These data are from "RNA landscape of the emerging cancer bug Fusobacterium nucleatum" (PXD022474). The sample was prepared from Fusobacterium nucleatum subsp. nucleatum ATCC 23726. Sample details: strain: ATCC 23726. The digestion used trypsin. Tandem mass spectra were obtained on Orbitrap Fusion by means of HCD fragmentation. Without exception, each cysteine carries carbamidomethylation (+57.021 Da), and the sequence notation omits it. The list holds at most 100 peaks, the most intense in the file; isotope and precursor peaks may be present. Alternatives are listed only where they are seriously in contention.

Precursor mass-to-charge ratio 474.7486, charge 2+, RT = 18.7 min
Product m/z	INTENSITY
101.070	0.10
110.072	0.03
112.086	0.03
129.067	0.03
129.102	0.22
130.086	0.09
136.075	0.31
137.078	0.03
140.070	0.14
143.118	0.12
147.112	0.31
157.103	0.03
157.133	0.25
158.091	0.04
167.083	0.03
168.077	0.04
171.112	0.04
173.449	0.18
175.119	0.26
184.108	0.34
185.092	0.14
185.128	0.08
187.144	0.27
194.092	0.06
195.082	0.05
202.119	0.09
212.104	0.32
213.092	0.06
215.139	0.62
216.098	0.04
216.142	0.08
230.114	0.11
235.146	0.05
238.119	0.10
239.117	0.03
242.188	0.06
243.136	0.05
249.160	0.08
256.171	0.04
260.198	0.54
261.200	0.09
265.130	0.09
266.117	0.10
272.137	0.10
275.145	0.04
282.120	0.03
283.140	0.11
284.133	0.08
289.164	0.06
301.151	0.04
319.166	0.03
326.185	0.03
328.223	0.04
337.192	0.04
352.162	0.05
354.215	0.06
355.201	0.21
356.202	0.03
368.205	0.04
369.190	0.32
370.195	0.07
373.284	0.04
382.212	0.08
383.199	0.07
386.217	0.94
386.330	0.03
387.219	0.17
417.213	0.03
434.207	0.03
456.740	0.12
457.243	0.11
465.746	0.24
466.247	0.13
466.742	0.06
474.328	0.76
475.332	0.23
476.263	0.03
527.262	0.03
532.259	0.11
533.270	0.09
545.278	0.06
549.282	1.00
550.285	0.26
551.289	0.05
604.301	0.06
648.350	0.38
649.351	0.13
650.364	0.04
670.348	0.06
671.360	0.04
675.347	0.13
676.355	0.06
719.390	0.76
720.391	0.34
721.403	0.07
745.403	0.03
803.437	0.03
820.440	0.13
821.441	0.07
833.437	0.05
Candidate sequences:
1. QTAVYPNR | 0.99
PTMs: none | Calculated monoisotopic mass: 947.4825 Da | Bond coverage: 7 of 7 | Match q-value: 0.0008 | Protein match: glycerophosphodiester phosphodiesterase (glpQ, D5REY0) | Species: Fusobacterium nucleatum | Precursor neutral mass: 947.483 Da | Order not fixed by the main ion series: none
Identified fragments: 101.070 = a1; 112.086 = immonium R-17; 136.075 = immonium Y; 137.078 = immonium Y M+1; 158.091 = y1-17; 175.119 = y1; 202.119 = a2; 212.104 = b2-18; 213.092 = b2-17; 230.114 = b2; 272.137 = y2-17; 275.145 = y4(2+); 283.140 = b3-18; 289.164 = y2; 301.151 = b3; 368.205 = y3-18; 369.190 = y3-17; 370.195 = y3-17 M+1; 382.212 = b4-18; 383.199 = b4-17; 386.217 = y3; 387.219 = y3 M+1; 465.746 = p-18(2+); 466.247 = p-18(2+) M+1; 532.259 = y4-17; 545.278 = b5-18; 549.282 = y4; 550.285 = y4 M+1; 551.289 = y4 M+2; 648.350 = y5; 649.351 = y5 M+1; 719.390 = y6; 720.391 = y6 M+1; 820.440 = y7; 821.441 = y7 M+1